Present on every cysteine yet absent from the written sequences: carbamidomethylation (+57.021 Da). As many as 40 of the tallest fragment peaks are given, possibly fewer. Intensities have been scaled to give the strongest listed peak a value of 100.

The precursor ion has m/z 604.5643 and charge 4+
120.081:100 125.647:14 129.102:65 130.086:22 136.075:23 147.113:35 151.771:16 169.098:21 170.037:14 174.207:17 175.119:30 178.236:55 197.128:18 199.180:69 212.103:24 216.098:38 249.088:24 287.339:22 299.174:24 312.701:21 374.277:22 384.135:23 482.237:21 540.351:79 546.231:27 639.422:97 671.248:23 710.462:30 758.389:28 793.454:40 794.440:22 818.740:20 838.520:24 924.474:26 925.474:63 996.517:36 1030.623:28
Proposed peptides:
* KLNALVAQISQSQM[+15.9949]ELVDHM[+15.9949]K - 90%
Elemental formula: C102H175N29O34S2; Backbone bonds with an ion: 7 of 20; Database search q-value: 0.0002; Neutral mass: 2414.228 Da; Order not shown by the fragments: K1-L5, I9-E15, L16-V17, D18-M20
Peak assignments: 147.113 = y1 +K; 546.231 = y4 +DHM[+15.9949]; 758.389 = y6 +LV; 540.351 = b5; 639.422 = b6 +V; 710.462 = b7 +A; 838.520 = b8 +Q; 129.102 = y1-H2O; 130.086 = y1-NH3; 482.237 = y4-CH4SO; 299.174 = LNA internal

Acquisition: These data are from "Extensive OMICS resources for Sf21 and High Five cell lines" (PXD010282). Species in the dataset: Spodoptera frugiperda and Trichoplusia ni. Sample details: strain: High Five; material: cells; extract: tryptic peptides, high pH reversed-phase prefractionated; method: MaxQuant Andromeda peak list, HCD FTMS. Cleaved with trypsin. Charge deconvolution was applied to those fragments whose charge was readable.